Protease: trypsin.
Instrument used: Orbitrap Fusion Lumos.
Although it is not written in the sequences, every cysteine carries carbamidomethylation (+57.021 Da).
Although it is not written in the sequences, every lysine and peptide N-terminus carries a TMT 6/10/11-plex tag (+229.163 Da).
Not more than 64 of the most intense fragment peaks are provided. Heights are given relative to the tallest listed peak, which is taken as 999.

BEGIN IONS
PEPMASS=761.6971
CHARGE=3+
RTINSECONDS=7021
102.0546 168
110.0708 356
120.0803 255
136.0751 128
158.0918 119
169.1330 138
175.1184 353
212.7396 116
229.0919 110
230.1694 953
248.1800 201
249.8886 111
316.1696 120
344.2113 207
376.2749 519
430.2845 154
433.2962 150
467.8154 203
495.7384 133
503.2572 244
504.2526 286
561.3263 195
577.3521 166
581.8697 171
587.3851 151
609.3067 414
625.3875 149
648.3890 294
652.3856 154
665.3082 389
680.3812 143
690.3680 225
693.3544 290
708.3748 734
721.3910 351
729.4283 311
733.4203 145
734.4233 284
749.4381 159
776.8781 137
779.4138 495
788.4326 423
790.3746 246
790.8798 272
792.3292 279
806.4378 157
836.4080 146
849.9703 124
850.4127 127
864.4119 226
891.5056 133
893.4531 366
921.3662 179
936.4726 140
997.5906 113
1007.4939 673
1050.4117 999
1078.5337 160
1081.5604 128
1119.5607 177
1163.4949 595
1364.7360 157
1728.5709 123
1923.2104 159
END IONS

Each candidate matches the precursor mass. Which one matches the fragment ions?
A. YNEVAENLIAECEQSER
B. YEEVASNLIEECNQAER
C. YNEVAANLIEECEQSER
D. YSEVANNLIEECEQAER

Answer: D
Matched b and y ion counts: 2 for A, 2 for B, 2 for C and 11 for D.

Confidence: 0.99
Marked peaks:
102.0546 Imm-E
136.0751 Imm-Y
158.0918 y_1-NH3
175.1184 y_1
230.1694 whole tag
503.2572 y_4
609.3067 b_3
680.3812 a_4
690.3680 b_4-H2O
708.3748 b_4
779.4138 b_5
792.3292 y_6
893.4531 b_6
921.3662 y_7
1007.4939 b_7
1050.4117 y_8
1163.4949 y_9